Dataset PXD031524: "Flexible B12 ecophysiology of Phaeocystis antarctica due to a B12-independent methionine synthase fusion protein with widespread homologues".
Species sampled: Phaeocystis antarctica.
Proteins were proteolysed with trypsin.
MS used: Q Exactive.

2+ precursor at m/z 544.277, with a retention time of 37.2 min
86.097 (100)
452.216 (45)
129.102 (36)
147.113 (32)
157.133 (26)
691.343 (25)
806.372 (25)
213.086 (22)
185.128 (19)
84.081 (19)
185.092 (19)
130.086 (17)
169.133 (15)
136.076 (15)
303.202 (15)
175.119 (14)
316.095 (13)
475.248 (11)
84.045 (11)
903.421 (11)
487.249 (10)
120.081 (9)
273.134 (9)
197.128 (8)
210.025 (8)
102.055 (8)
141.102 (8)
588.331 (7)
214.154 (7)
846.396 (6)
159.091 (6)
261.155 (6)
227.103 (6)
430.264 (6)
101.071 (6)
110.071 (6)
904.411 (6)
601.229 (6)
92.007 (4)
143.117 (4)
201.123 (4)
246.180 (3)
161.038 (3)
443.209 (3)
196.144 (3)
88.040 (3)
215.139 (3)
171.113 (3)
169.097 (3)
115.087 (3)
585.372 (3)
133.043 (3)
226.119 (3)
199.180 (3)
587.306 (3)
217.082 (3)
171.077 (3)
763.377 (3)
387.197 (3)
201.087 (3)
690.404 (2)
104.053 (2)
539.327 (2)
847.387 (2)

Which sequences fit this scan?
- LAPDCIGDGVK (prob. 99%)

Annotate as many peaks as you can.
86.097 = L/I immonium | 452.216 = y_9++ | 129.102 = y_1-H2O | 147.113 = y_1 | 157.133 = a_2 | 691.343 = y_7 | 806.372 = y_8 | 213.086 = internal PD | 185.128 = b_2 | 84.081 = K-NH3 immonium | 185.092 = internal PD-CO | 130.086 = y_1-NH3 | 303.202 = y_3 | 316.095 = internal PDC | 475.248 = y_5 | 903.421 = y_9 | 141.102 = internal AP-CO | 588.331 = y_6 | 601.229 = internal PDCIGD | 143.117 = internal IG-CO | 246.180 = y_2 | 443.209 = y_9-H2O++ | 88.040 = D immonium | 171.113 = internal IG | 169.097 = internal AP